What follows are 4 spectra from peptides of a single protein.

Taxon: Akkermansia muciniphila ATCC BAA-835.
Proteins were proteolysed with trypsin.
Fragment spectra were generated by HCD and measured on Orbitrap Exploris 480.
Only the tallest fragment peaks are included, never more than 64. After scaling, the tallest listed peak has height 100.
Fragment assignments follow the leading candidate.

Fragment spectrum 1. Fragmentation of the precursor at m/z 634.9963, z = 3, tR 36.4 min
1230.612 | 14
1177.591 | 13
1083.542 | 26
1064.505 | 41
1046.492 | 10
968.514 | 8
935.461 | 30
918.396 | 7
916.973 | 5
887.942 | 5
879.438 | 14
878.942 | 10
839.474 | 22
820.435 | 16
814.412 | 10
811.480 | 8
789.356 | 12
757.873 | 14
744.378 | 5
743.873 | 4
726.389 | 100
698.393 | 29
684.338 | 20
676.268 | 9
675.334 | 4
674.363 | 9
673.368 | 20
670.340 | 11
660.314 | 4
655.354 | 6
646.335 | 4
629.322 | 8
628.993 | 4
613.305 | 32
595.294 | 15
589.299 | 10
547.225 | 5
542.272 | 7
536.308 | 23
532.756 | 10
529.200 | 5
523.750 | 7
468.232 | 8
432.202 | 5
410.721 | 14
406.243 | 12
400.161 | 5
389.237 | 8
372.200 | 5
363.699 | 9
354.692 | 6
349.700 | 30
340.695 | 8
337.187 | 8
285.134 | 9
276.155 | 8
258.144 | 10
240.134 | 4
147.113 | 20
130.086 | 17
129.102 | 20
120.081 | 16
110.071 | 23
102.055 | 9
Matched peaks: 147.113 = y1 +K, 276.155 = y2 +E, 389.237 = y3 +L, 536.308 = y4 +F, 673.368 = y5 +H, 337.187 = y5++, 820.435 = y6 +F, 410.721 = y6++, 935.461 = y7 +D, 468.232 = y7++, 1064.505 = y8 +E, 532.756 = y8++, 1177.591 = y9 +L, 589.299 = y9++, 372.200 = b4, 613.305 = b7 +GPS, 726.389 = b8 +L, 363.699 = b8++, 839.474 = b9 +L, 968.514 = b10 +E, 1083.542 = b11 +D, 542.272 = b11++, 1230.612 = b12 +F, 684.338 = b13++ +H, 757.873 = b14++ +F, 814.412 = b15++ +L, 878.942 = b16++ +E, 129.102 = y1-H2O, 130.086 = y1-NH3, 258.144 = y2-H2O, 655.354 = y5-H2O, 1046.492 = y8-H2O, 523.750 = y8-H2O++, 879.438 = y15-NH3++, 595.294 = b7-H2O, 354.692 = b8-H2O++, 675.334 = b13-H2O++, 698.393 = a8, 811.480 = a9, 628.993 = prec-H2O+++, 629.322 = prec-NH3+++, 285.134 = int FH, 400.161 = int DFH, 432.202 = int FHF, 529.200 = int EDFH, 102.055 = Imm-E, 110.071 = Imm-H, 120.081 = Imm-F
Candidate peptides:
#1 AGSRGPSLLEDFHFLEK: high, 99%

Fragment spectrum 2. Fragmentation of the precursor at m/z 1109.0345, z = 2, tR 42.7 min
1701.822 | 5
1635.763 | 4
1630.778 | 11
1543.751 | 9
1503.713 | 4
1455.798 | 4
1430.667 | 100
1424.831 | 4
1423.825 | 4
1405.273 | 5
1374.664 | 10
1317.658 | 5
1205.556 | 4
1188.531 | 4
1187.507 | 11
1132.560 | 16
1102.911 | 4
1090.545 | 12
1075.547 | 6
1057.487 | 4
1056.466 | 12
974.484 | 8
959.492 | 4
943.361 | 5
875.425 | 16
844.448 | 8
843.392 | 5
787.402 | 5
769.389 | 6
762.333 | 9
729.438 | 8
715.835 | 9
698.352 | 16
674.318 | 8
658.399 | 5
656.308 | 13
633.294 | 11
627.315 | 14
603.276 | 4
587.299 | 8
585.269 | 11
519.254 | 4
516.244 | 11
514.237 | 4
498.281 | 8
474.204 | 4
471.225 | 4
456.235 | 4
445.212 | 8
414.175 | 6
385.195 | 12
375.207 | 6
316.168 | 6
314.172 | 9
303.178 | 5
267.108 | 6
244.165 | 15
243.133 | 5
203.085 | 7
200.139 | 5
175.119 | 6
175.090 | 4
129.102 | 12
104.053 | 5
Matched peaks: 244.165 = y2 +PK, 375.207 = y3 +M, 658.399 = y6 +GLL, 729.438 = y7 +A, 844.448 = y8 +D, 959.492 = y9 +D, 1205.556 = y11 +DM, 603.276 = y11++, 1430.667 = y13 +PQ, 715.835 = y13++, 1543.751 = y14 +L, 1630.778 = y15 +S, 1701.822 = y16 +A, 203.085 = b2 +AM, 316.168 = b3 +L, 445.212 = b4 +E, 516.244 = b5 +A, 674.318 = b7 +AS, 787.402 = b8 +L, 129.102 = y1-H2O, 1188.531 = y11-NH3, 656.308 = b7-H2O, 769.389 = b8-H2O, 175.090 = a2, 243.133 = int LE, 314.172 = int LEA, 104.053 = Imm-M
Candidate peptides:
#1 AMLEAASLPQDMDDAGLLMPK: high, 99%
Looks chimeric with: AKILGIDLGTTNSCMAVMEGGQGTVLENSEGAR [z=3] - 175.119 = y1, 200.139 = b2, 303.178 = y3, 519.254 = y5, 633.294 = y6, 762.333 = y7, 875.425 = y8, 1132.560 = y11, 1374.664 = y14, 1503.713 = y15

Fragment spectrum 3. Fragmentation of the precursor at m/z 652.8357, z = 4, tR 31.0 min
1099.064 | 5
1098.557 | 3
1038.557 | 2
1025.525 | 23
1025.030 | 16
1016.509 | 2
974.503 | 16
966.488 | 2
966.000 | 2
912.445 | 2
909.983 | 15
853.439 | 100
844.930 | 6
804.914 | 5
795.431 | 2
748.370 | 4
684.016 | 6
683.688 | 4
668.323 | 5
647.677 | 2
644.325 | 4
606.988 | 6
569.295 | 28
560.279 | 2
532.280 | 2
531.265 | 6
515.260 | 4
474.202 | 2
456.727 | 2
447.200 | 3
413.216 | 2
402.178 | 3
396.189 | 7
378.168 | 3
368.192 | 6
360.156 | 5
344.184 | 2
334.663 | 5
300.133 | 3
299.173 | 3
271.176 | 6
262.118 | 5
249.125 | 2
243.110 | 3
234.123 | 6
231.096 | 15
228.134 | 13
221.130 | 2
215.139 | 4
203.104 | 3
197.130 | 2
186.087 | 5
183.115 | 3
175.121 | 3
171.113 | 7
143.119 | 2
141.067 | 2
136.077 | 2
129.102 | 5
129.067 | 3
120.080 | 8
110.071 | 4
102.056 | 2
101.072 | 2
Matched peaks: 175.121 = y1 +R, 531.265 = y4 +NNQ, 668.323 = y5 +H, 334.663 = y5++, 912.445 = y7 +PF, 456.727 = y7++, 748.370 = y12++, 804.914 = y13++ +I, 853.439 = y14++ +P, 569.295 = y14+++, 909.983 = y15++ +I, 606.988 = y15+++, 974.503 = y16++ +E, 1025.030 = y17++ +T, 683.688 = y17+++, 1098.557 = y18++ +F, 171.113 = b2 +LG, 228.134 = b3 +G, 299.173 = b4 +A, 413.216 = b5 +N, 560.279 = b6 +F, 844.930 = y14-NH3++, 966.000 = y16-NH3++, 1016.509 = y17-NH3++, 396.189 = b5-NH3, 143.119 = a2, 271.176 = a4, 129.067 = int GA, 186.087 = int AN, 203.104 = int TE-CO, 221.130 = int FT-CO, 231.096 = int TE, 234.123 = int NF-CO, 243.110 = int NQ, 249.125 = int FT, 262.118 = int NF, 300.133 = int GGAN, 344.184 = int TEI, 360.156 = int FTE-H2O, 378.168 = int FTE, 101.072 = Imm-Q, 102.056 = Imm-E, 110.071 = Imm-H, 120.080 = Imm-F, 1025.525 = y17++ 13C, 1099.064 = y18++ 13C
Candidate peptides:
#1 LGGANFTEIPINRPICPFHNNQR: high, 99%

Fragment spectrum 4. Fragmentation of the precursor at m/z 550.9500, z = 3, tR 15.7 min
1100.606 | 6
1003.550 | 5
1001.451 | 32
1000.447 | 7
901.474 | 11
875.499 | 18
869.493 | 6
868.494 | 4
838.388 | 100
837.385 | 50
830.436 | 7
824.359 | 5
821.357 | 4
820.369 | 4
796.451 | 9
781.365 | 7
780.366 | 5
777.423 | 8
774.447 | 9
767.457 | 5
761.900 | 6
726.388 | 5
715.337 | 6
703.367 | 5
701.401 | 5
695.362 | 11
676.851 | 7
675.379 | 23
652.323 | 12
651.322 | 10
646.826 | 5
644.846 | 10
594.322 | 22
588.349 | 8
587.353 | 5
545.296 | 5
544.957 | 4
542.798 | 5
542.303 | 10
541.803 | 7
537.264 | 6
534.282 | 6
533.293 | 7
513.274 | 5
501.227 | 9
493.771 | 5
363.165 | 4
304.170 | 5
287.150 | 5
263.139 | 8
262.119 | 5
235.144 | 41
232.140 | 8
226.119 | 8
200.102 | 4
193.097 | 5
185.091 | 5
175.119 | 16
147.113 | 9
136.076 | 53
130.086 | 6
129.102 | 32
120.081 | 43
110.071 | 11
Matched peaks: 175.119 = y1 +R, 588.349 = y5, 675.379 = y6 +S, 774.447 = y7 +V, 875.499 = y8 +T, 1003.550 = y9 +Q, 1100.606 = y10 +P, 594.322 = y11++ +S, 644.846 = y12++ +T, 695.362 = y13++ +T, 262.119 = b3 +GGF, 363.165 = b4 +T, 493.771 = y9-NH3++, 541.803 = y10-H2O++, 544.957 = prec-H2O+++, 120.081 = Imm-F, 545.296 = prec-H2O+++ 13C
Candidate peptides:
#1 GGFTTSPQTVSGVKER: fairly high, 90%
Looks chimeric with: VYGENNTFR [z=2] - 263.139 = b2, 651.322 = y5, 780.366 = y6, 837.385 = y7, 1000.447 = y8

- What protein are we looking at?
  Catalase (Amuc_2070, B2UPA8).

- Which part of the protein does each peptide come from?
  AGSRGPSLLEDFHFLEK (95-111), LGGANFTEIPINRPICPFHNNQR (421-443), GGFTTSPQTVSGVKER (476-491), AMLEAASLPQDMDDAGLLMPK (701-721).

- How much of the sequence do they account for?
  Out of 751 residues, 77; that is 10%.